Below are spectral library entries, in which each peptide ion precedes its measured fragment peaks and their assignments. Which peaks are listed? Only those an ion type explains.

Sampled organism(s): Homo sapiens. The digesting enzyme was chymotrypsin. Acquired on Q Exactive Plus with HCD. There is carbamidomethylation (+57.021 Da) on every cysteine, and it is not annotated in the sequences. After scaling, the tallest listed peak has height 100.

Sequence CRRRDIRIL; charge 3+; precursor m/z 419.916
132.102/7 y1
315.175/13 b4(2+)
364.175/4 b5-17(2+)
372.689/4 b5(2+)
393.254/3 y6(2+)
401.289/3 y3
413.914/15 p-18(3+)
414.240/100 p-17(3+)
471.303/3 y7(2+)
514.371/14 y4
629.400/10 y5
Estimated confidence: 99%

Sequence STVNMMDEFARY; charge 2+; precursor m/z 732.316
104.051/5 M immonium
120.079/6 F immonium
161.092/24 a2
171.076/24 b2-18
173.128/8 internal TV-28
186.123/4 internal VN-28
189.087/40 b2
201.122/6 internal TV
214.118/29 internal VN
218.095/9 internal NM-28
246.090/9 internal NM
270.144/42 b3-18
288.155/6 b3
315.165/4 internal TVN
321.155/3 y2-17
338.181/15 y2
345.159/7 internal VNM
377.129/4 internal NMM
384.187/6 b4-18
385.170/7 b4-17
402.197/17 b4
409.219/15 y3
515.226/4 b5-18
516.213/5 b5-17
533.238/10 b5
556.286/25 y4
667.318/5 y5-18
685.329/42 y5
800.355/72 y6
931.395/100 y7
1062.435/59 y8
1159.453/14 y9-17
1176.479/89 y9
1258.517/7 y10-17
1275.546/21 y10
Estimated confidence: 99%

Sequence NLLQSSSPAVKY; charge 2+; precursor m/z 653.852
101.071/3 Q immonium
136.075/11 Y immonium
141.101/3 internal PA-28
169.097/5 internal PA
182.081/4 y1
200.139/100 a2
228.134/60 b2
242.149/9 internal LQ
268.165/8 internal PAV
293.148/3 y2-17
299.206/3 internal AVK
310.175/35 y2
313.223/3 a3
323.208/4 b3-18
324.189/5 b3-17
329.181/3 internal LQS
341.218/36 b3
343.160/3 internal SSPA
355.196/4 internal SPAV
396.262/8 internal PAVK
409.244/5 y3
474.742/5 y9-18(2+)
577.333/27 y5
664.366/8 y6
751.396/10 y7
838.428/36 y8
948.475/9 y9-18
949.462/22 y9-17
966.487/29 y9
980.500/3 b10-17
1079.570/33 y10
Estimated confidence: 99%

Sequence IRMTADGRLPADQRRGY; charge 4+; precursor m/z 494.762
101.071/2 Q immonium
136.075/4 Y immonium
182.081/1 y1
253.166/4 b2-17
270.191/2 b2
284.124/2 internal PAD
327.212/1 internal GRL
331.672/4 y5-17(2+)
340.185/100 y5(2+)
430.233/52 y11(3+)
451.236/3 b8(2+)
481.743/5 y8(2+)
499.263/2 b9-17(2+)
502.277/1 b4
507.781/2 b9(2+)
569.618/2 y15(3+)
591.824/2 b11(2+)
636.331/2 y11-17(2+)
649.337/55 b12(2+)
688.343/33 b6
884.434/1 b8-17
Estimated confidence: 99%

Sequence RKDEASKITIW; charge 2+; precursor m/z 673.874
187.144/24 internal IT-28
205.097/28 y1
215.139/20 internal IT
318.181/17 y2
400.231/10 b3
408.222/21 b7(2+)
455.758/26 b8-18(2+)
464.763/37 b8(2+)
506.282/22 b9-18(2+)
515.288/73 b9(2+)
562.823/39 b10-18(2+)
571.830/100 b10(2+)
600.314/8 b5
664.867/10 p-18(2+)
815.438/24 b7
910.514/6 b8-18
928.518/28 b8
1011.563/8 b9-18
1029.570/10 b9
Estimated confidence: 99%